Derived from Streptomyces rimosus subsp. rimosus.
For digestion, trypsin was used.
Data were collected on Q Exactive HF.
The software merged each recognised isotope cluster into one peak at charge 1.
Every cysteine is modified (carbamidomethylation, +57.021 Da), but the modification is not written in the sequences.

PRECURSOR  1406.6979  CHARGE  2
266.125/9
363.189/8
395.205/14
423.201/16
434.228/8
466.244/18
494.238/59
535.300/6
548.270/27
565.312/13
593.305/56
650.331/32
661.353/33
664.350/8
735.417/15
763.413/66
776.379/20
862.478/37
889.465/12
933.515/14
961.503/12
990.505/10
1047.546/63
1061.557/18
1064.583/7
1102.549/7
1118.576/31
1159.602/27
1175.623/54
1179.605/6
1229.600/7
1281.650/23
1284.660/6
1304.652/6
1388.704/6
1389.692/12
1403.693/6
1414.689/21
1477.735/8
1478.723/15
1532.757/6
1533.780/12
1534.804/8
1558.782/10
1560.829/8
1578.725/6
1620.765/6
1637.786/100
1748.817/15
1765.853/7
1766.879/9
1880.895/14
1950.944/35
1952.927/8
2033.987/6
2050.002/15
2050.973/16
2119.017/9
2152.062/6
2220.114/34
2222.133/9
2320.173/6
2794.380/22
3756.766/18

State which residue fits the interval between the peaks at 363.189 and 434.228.
They sit 71.039 apart, and that matches alanine (A) (residue mass 71.037).

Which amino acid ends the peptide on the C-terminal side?
Lysine, K.

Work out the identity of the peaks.
| m/z | ion |
|---|---|
| 363.189 | y3+ +SEK |
| 434.228 | y4+ +A |
| 548.270 | y5+ +N |
| 661.353 | y6+ +I |
| 776.379 | y7+ +D |
| 889.465 | y8+ +L |
| 990.505 | y9+ +T |
| 1118.576 | y11+ +AG |
| 1281.650 | y12+ +Y |
| 1637.786 | y15+ +PMQ |
| 1950.944 | y18+ +ANQ |
| 2050.002 | y19+ +V |
| 2220.114 | y21+ +GI |
| 423.201 | b4+ |
| 494.238 | b5+ +A |
| 593.305 | b6+ +V |
| 650.331 | b7+ +G |
| 763.413 | b8+ +I |
| 862.478 | b9+ +V |
| 933.515 | b10+ +A |
| 1047.546 | b11+ +N |
| 1175.623 | b12+ +Q |
| 1403.693 | b14+ +PM |
| 1765.853 | b17+ +QYA |
| 2152.062 | b21+ |
| 1620.765 | y15-NH3+ |
| 395.205 | a4+ |
| 466.244 | a5+ |
| 565.312 | a6+ |
| 735.417 | a8+ |
| 266.125 | int GHA |

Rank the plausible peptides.
VEGHAVGIVANQPMQYAGTLDINASEK
How sure: firm, 99%

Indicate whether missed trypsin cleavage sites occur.
No.

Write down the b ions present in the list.
b4, b5, b6, b7, b8, b9, b10, b11, b12, b14, b17 and b21.

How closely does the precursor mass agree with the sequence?
We calculate m/z 1406.7003, so the error is -1.7 ppm.